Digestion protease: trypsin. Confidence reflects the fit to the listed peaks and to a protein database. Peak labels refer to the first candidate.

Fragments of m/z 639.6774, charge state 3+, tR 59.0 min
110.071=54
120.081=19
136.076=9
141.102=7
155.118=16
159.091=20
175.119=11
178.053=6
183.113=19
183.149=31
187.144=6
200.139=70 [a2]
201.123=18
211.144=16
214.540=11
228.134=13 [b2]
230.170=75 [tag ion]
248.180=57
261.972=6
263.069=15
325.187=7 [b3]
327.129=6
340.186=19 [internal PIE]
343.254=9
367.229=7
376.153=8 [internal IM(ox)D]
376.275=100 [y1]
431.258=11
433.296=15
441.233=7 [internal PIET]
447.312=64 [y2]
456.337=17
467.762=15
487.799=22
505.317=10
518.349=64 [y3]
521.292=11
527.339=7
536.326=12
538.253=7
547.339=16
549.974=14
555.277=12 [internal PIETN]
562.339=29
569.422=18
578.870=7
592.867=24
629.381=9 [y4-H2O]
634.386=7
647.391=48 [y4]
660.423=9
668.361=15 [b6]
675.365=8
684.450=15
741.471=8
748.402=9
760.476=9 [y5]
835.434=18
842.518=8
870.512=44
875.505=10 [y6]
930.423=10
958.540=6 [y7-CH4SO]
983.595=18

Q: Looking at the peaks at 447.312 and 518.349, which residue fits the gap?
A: The residue mass of alanine (A) is 71.037, which matches the gap of 71.037.

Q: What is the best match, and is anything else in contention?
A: NLPIETNIM(ox)DLEAAK(tmt)
Confidence in the match: 0.99
Other possibilities: none in contention

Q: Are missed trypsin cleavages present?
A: Missed cleavages: none.

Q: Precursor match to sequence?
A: That is an error of -1.3 ppm, since the calculated m/z is 639.6782.